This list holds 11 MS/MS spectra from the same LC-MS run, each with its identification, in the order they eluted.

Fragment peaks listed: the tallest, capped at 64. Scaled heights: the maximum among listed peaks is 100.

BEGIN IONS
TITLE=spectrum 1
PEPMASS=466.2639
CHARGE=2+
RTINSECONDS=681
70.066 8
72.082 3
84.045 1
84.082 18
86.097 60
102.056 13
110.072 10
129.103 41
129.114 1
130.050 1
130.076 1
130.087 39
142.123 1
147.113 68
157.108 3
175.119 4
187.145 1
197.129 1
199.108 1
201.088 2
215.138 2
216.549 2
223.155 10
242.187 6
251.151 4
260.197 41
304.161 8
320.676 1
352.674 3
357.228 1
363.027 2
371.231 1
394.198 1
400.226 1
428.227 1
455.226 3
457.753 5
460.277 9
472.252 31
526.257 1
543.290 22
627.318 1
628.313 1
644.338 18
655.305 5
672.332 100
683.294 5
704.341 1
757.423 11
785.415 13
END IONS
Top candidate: RVTDAEIK
How sure: firm
Close rivals: -
Modifications: none
Elemental formula: C39H70N12O14
Calculated monoisotopic mass: 930.5134 Da
Observed mass: 930.513 Da
Annotated peaks:
| m/z | ion |
|---|---|
| 672.332 | b6 |
| 147.113 | y1 |
| 86.097 | immonium L/I |
| 129.103 | y1-H2O |
| 260.197 | y2 |
| 130.087 | y1-NH3 |
| 472.252 | b4 |
| 543.290 | b5 |
| 84.082 | immonium K-NH3 |
| 644.338 | a6 |
| 102.056 | immonium E |
| 785.415 | b7 |
| 757.423 | a7 |
| 460.277 | y4 |
| 242.187 | y2-H2O |
| 655.305 | b6-NH3 |
| 457.753 | prec-NH3 2+ |
| 455.226 | b4-NH3 |
| 72.082 | immonium V |
| 201.088 | internal AE |
| 84.045 | immonium E-H2O |
| 129.114 | a1 |
| 371.231 | y3-H2O |
| 357.228 | b3 |
| 526.257 | b5-NH3 |

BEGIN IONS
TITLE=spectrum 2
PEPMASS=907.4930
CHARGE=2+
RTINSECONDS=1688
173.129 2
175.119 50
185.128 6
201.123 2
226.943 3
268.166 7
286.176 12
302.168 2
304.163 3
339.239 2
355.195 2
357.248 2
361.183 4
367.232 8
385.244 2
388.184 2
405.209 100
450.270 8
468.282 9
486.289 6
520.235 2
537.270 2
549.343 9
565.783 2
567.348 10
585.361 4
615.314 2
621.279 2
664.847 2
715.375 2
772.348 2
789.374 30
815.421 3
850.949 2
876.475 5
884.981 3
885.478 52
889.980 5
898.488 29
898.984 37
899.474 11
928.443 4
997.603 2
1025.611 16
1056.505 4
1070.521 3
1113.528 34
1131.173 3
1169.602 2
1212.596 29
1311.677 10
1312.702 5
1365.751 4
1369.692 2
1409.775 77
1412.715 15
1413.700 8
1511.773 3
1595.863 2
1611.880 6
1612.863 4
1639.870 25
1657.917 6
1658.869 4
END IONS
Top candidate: LATVTVVGQRPATDTER
How sure: firm
Close rivals: -
Modifications: none
Elemental formula: C76H132N24O27
Calculated monoisotopic mass: 1812.9694 Da
Observed mass: 1812.971 Da
Annotated peaks:
| m/z | ion |
|---|---|
| 405.209 | y3 |
| 1409.775 | b14 |
| 175.119 | y1 |
| 898.984 | prec-NH3 2+ |
| 1113.528 | y10-NH3 |
| 789.374 | y7 |
| 898.488 | prec-H2O 2+ |
| 1212.596 | y11-NH3 |
| 1639.870 | b16 |
| 1025.611 | b10 |
| 1412.715 | y13-NH3 |
| 286.176 | b3 |
| 567.348 | b6-H2O |
| 468.282 | b5-H2O |
| 367.232 | b4-H2O |
| 268.166 | b3-H2O |
| 185.128 | b2 |
| 486.289 | b5 |
| 1611.880 | a16 |
| 585.361 | b6 |
| 928.443 | y8-NH3 |
| 1056.505 | y9-NH3 |
| 1511.773 | y14-NH3 |
| 304.163 | y2 |
| 537.270 | y9 2+ |
| 520.235 | y4 |
| 302.168 | internal TVT |
| 615.314 | y11 2+ |
| 565.783 | y10 2+ |
| 388.184 | y3-NH3 |
| 664.847 | y12 2+ |
| 385.244 | b4 |
| 715.375 | y13 2+ |
| 850.949 | y16 2+ |
| 621.279 | y5 |
| 201.123 | internal TV |
| 357.248 | a4 |
| 772.348 | y7-NH3 |
| 173.129 | internal TV-CO |

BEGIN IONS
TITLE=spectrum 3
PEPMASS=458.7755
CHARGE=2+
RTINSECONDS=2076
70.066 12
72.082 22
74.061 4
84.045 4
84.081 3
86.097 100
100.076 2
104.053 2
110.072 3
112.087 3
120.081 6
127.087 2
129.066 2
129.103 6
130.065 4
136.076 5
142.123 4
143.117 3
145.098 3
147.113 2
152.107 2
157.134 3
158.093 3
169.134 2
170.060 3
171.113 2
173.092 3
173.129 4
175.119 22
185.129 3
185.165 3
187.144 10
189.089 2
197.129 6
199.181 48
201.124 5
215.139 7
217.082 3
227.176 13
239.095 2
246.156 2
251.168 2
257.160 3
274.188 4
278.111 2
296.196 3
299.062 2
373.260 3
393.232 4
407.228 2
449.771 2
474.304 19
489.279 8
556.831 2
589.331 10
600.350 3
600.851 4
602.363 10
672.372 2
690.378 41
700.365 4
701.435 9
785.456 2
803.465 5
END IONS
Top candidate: LLTDTVVR
How sure: firm
Close rivals: -
Modifications: none
Elemental formula: C40H73N11O13
Calculated monoisotopic mass: 915.5389 Da
Observed mass: 915.536 Da
Annotated peaks:
| m/z | ion |
|---|---|
| 86.097 | immonium L/I |
| 199.181 | a2 |
| 690.378 | y6 |
| 175.119 | y1 |
| 72.082 | immonium V |
| 474.304 | y4 |
| 227.176 | b2 |
| 589.331 | y5 |
| 187.144 | internal LT-CO |
| 215.139 | internal LT |
| 197.129 | internal LT-H2O |
| 803.465 | y7 |
| 201.124 | internal TV |
| 274.188 | y2 |
| 393.232 | y7-H2O 2+ |
| 173.129 | internal TV-CO |
| 74.061 | immonium T |
| 257.160 | y2-NH3 |
| 158.093 | y1-NH3 |
| 217.082 | internal TD |
| 373.260 | y3 |
| 112.087 | immonium R-NH3 |
| 189.089 | internal TD-CO |
| 672.372 | y6-H2O |
| 785.456 | y7-H2O |
| 449.771 | prec-H2O 2+ |

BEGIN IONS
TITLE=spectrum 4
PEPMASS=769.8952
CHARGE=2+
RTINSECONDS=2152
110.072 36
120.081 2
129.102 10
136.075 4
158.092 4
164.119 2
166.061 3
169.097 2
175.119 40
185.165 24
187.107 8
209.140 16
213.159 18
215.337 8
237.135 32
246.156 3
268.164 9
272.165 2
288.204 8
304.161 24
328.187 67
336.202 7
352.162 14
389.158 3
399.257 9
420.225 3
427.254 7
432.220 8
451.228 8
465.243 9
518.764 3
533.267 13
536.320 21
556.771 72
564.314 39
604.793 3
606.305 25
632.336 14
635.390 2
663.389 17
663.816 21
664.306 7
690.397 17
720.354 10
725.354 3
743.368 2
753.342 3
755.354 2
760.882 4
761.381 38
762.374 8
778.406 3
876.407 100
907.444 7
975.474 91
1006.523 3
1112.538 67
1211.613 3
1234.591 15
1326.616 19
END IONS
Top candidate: VLDVHVDEVTGAER
How sure: firm
Close rivals: -
Modifications: none
Elemental formula: C65H107N19O24
Calculated monoisotopic mass: 1537.7736 Da
Observed mass: 1537.776 Da
Annotated peaks:
| m/z | ion |
|---|---|
| 876.407 | y8 |
| 975.474 | y9 |
| 556.771 | y10 2+ |
| 1112.538 | y10 |
| 328.187 | b3 |
| 175.119 | y1 |
| 564.314 | b5 |
| 761.381 | y7 |
| 110.072 | immonium H |
| 237.135 | internal VH |
| 606.305 | y11 2+ |
| 304.161 | y2 |
| 185.165 | a2 |
| 663.816 | y12 2+ |
| 536.320 | a5 |
| 1326.616 | y12 |
| 213.159 | b2 |
| 663.389 | b6 |
| 209.140 | internal VH-CO |
| 352.162 | internal DVH |
| 632.336 | y6 |
| 533.267 | y5 |
| 720.354 | y13 2+ |
| 399.257 | a4 |
| 465.243 | internal LDVH |
| 451.228 | internal DVHV |
| 432.220 | y4 |
| 336.202 | internal VHV |
| 427.254 | b4 |
| 907.444 | b8 |
| 760.882 | prec-H2O 2+ |
| 158.092 | y1-NH3 |
| 1211.613 | y11 |
| 778.406 | b7 |
| 1006.523 | b9 |
| 743.368 | y7-H2O |
| 635.390 | a6 |

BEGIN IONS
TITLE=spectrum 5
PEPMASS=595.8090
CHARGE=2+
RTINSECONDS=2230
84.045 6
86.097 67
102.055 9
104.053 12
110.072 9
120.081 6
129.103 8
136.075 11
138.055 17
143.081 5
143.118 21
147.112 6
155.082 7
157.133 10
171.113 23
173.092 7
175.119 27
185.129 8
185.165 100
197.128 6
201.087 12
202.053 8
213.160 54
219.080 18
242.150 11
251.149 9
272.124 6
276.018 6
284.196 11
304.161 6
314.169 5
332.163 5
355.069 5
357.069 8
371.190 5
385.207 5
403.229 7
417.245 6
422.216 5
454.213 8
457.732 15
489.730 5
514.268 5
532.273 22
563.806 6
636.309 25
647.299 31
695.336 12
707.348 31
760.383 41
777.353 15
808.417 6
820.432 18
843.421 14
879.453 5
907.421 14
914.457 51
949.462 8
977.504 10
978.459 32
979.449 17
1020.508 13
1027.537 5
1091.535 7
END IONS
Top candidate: VAAELAGFQER
How sure: good
Close rivals: -
Modifications: none
Elemental formula: C52H83N15O17
Calculated monoisotopic mass: 1189.6091 Da
Observed mass: 1189.603 Da
Annotated peaks:
| m/z | ion |
|---|---|
| 86.097 | immonium L/I |
| 707.348 | y6 |
| 175.119 | y1 |
| 636.309 | y5 |
| 171.113 | b2 |
| 143.118 | a2 |
| 820.432 | y7 |
| 1020.508 | y9 |
| 242.150 | b3 |
| 102.055 | immonium E |
| 84.045 | immonium E-H2O |
| 304.161 | y2 |
| 272.124 | internal AAE |
| 120.081 | immonium F |
| 385.207 | internal AAEL |
| 314.169 | internal AEL |
| 371.190 | b4 |
Likely co-fragmented peptide: VLAM(+15.99)LDEVER, 2+, precursor 595.81. Ions: b2 213.160, b3 284.196, y3 403.229, y4 532.273, y5 647.299, y6 760.383, y7 907.421, y8 978.459, y9 1091.535

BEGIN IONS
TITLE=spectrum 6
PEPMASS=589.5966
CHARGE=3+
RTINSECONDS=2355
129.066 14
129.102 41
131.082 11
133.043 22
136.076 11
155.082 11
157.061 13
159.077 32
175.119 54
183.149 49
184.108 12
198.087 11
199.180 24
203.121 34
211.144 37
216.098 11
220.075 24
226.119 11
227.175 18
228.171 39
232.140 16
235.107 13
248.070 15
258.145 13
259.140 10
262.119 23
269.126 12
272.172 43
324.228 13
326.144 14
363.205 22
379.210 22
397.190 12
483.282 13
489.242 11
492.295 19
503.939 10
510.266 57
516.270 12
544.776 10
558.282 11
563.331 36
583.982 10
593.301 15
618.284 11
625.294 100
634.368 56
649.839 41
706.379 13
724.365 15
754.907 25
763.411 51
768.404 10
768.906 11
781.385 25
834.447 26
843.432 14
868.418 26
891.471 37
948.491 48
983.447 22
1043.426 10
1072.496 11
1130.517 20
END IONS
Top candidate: C(+57.02)SFNKFDSGVDFSTR
How sure: firm
Close rivals: -
Modifications: carbamidomethylation on C1
Elemental formula: C76H111N21O26S
Calculated monoisotopic mass: 1765.7730 Da
Observed mass: 1765.768 Da
Annotated peaks:
| m/z | ion |
|---|---|
| 625.294 | y5 |
| 510.266 | y4 |
| 175.119 | y1 |
| 868.418 | y8 |
| 781.385 | y7 |
| 220.075 | a2 |
| 983.447 | y9 |
| 133.043 | a1 |
| 1130.517 | y10 |
| 724.365 | y6 |
| 248.070 | b2 |
| 1043.426 | b9 |
| 259.140 | y2-NH3 |
Likely co-fragmented peptide: TGVPILIDNPKEAGADR, 3+, precursor 589.32. Ions: b2 159.077, b3 258.145, y5 489.242, y6 618.284, y8 843.432, y10 1072.496

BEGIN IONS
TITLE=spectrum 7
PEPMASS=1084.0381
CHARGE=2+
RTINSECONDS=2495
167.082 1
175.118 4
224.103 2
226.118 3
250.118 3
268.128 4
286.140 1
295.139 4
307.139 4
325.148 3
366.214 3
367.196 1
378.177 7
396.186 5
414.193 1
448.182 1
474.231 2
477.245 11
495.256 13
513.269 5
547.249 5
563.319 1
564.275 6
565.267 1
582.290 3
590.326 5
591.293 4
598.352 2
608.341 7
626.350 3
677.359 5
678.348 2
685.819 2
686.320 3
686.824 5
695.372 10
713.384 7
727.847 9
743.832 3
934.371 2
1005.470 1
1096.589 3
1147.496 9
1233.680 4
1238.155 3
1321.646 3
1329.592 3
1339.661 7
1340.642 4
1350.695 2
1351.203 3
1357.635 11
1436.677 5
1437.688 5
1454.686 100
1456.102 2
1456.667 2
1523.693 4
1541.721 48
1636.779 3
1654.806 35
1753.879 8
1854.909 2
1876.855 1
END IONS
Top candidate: AGPSTVLSPPIGRPNEAGSSSAD
How sure: good
Close rivals: -
Modifications: none
Elemental formula: C90H147N27O35
Calculated monoisotopic mass: 2166.0553 Da
Observed mass: 2166.062 Da
Annotated peaks:
| m/z | ion |
|---|---|
| 1454.686 | y15 |
| 1541.721 | y16 |
| 1654.806 | y17 |
| 495.256 | b6-H2O |
| 1357.635 | y14 |
| 695.372 | b8-H2O |
| 727.847 | y15 2+ |
| 1147.496 | y12 |
| 1753.879 | y18 |
| 713.384 | b8 |
| 608.341 | b7-H2O |
| 1437.688 | y15-H2O 13C |
| 1436.677 | y15-H2O |
| 513.269 | b6 |
| 396.186 | b5-H2O |
| 1523.693 | y16-H2O |
| 295.139 | b4-H2O |
| 1233.680 | b13 |
| 268.128 | internal PST-H2O |
| 1636.779 | y17-H2O |
| 226.118 | b3 |
| 626.350 | b7 |
| 1854.909 | y19 |
| 934.371 | y10 |
| 598.352 | a7 |
| 414.193 | b5 |
| 286.140 | internal PST |

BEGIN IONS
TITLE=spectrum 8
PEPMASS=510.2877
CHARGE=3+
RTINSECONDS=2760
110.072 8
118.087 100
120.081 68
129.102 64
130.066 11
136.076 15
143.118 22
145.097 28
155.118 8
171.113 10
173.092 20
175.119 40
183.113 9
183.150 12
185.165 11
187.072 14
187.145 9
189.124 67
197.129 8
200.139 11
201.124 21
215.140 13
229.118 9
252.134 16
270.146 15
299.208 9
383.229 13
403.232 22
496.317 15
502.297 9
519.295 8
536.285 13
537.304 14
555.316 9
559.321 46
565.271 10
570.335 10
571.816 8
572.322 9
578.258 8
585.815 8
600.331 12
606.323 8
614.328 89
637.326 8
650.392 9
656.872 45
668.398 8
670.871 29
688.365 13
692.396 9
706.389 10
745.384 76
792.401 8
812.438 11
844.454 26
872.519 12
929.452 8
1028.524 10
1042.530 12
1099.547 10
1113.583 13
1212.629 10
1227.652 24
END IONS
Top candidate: KAVTEAWREVGIAV
How sure: firm
Close rivals: -
Modifications: none
Elemental formula: C69H113N19O20
Calculated monoisotopic mass: 1527.8409 Da
Observed mass: 1527.841 Da
Annotated peaks:
| m/z | ion |
|---|---|
| 118.087 | y1 |
| 614.328 | b11 2+ |
| 189.124 | y2 |
| 670.871 | b12 2+ |
| 1227.652 | b11 |
| 383.229 | b4-NH3 |
| 536.285 | b9 2+ |
| 600.331 | b6 |
| 200.139 | b2 |
| 1212.629 | y11-H2O |
| 171.113 | y2-H2O |
| 706.389 | b13 2+ |
| 299.208 | b3 |
| 183.113 | b2-NH3 |
| 585.815 | b10 2+ |

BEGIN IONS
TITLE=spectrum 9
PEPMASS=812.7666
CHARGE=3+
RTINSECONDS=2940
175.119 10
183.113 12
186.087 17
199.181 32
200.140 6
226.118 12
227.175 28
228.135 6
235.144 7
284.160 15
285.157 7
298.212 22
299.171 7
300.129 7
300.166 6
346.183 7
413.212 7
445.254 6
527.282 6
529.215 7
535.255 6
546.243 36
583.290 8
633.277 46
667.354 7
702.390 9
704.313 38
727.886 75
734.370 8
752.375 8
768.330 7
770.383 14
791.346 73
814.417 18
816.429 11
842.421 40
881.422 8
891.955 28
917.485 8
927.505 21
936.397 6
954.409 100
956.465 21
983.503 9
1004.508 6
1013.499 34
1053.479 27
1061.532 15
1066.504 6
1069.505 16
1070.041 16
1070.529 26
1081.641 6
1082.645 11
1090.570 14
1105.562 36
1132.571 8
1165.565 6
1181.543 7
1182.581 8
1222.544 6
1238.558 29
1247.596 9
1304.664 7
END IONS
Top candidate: LIALNEVGGDPARFPAFTTGHPR
How sure: good
Close rivals: -
Modifications: none
Elemental formula: C110H170N32O31
Calculated monoisotopic mass: 2435.2710 Da
Observed mass: 2435.278 Da
Annotated peaks:
| m/z | ion |
|---|---|
| 727.886 | y13 2+ |
| 842.421 | y16 2+ |
| 1105.562 | y21 2+ |
| 1013.499 | y19 2+ |
| 199.181 | a2 |
| 891.955 | y17 2+ |
| 227.175 | b2 |
| 298.212 | b3 |
| 1070.041 | y20 2+ |
| 1061.532 | y20-NH3 2+ |
| 175.119 | y1 |
| 983.503 | y9 |
| 299.171 | internal ALN |
Likely co-fragmented peptide: RLPDGQFLYVDAGSTNGSLVNGR, 3+, precursor 812.75. Ions: y3 346.183, y4 445.254, b6 667.354, y7 702.390, b7 814.417, y8 816.429, y9 917.485, b8 927.505, y10 1004.508, b9 1090.570, y12 1132.571, y13 1247.596, b11 1304.664

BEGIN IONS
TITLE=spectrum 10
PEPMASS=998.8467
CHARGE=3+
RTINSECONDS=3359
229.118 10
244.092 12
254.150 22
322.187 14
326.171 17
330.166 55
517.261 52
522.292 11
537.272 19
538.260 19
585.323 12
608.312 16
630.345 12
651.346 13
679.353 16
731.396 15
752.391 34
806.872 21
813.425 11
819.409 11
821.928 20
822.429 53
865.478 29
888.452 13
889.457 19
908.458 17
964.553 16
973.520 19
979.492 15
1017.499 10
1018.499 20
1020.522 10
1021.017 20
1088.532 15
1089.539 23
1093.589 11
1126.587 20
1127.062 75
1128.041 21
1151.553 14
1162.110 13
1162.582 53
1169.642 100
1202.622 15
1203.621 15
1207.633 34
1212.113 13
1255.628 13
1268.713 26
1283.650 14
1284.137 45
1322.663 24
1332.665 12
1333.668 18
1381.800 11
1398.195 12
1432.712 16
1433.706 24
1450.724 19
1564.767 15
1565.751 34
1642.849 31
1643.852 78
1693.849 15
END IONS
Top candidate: TVEVGSVAPDFSLKDQNNEVITLSEFR
How sure: good
Close rivals: -
Modifications: none
Elemental formula: C131H208N34O46
Calculated monoisotopic mass: 2993.4982 Da
Observed mass: 2993.518 Da
Annotated peaks:
| m/z | ion |
|---|---|
| 330.166 | b3 |
| 822.429 | b9-H2O |
| 752.391 | y6 |
| 1207.633 | y10 |
| 865.478 | y7 |
| 1433.706 | y12-NH3 13C |
| 1021.017 | y17 2+ 13C |
| 538.260 | y4 |
| 964.553 | y8 |
| 1432.712 | y12-NH3 |
| 1564.767 | y13 |
| 1202.622 | y21-H2O 2+ |
| 322.187 | y2 |
| 1283.650 | y23 2+ |
| 651.346 | y5 |
| 1093.589 | y9 |
| 1020.522 | y17 2+ |
Likely co-fragmented peptide: SHQLAAASAAAGDFANEIVPVEITLPDGTK, 3+, precursor 998.51. Ions: y5 517.261, b6 608.312, y6 630.345, b7 679.353, y7 731.396, b10 908.458, y9 973.520, b11 979.492, y11 1169.642, y12 1268.713, y13 1381.800

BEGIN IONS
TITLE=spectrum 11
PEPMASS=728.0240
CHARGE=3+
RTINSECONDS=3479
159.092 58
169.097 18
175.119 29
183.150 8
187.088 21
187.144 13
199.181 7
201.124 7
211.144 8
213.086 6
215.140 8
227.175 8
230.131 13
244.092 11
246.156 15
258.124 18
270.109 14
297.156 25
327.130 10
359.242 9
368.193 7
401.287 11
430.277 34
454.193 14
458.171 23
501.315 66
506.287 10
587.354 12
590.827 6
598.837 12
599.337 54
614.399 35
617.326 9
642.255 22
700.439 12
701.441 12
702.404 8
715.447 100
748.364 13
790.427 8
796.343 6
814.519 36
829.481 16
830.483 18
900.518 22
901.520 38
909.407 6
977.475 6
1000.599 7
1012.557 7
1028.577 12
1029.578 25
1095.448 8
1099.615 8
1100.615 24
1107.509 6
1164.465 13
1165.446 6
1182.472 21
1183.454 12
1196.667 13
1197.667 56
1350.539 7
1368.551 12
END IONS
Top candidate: MGPGDPSPGPSDSWVTLAALAR
How sure: firm
Close rivals: -
Modifications: none
Elemental formula: C95H148N26O31S
Calculated monoisotopic mass: 2181.0525 Da
Observed mass: 2181.050 Da
Annotated peaks:
| m/z | ion |
|---|---|
| 715.447 | y7 |
| 501.315 | y5 |
| 159.092 | immonium W |
| 814.519 | y8 |
| 614.399 | y6 |
| 430.277 | y4 |
| 175.119 | y1 |
| 458.171 | b5 |
| 642.255 | b7 |
| 1182.472 | b13 |
| 258.124 | a3 |
| 246.156 | y2 |
| 270.109 | internal PGD |
| 454.193 | internal PGDPS |
| 1164.465 | b13-H2O |
| 187.144 | internal TL-CO |
| 1368.551 | b14 |
| 327.130 | internal GPGD |
| 359.242 | y3 |
| 215.140 | internal TL |
| 1095.448 | b12 |
| 1000.599 | y9 |
| 1350.539 | b14-H2O |
| 201.124 | internal VT |
| 796.343 | b9 |
| 213.086 | internal DP |

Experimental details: Species of origin: Frankia alni ACN14a. Conditions of this sample: strain: ACN14a. Digestion protease: trypsin. Acquired on Q Exactive.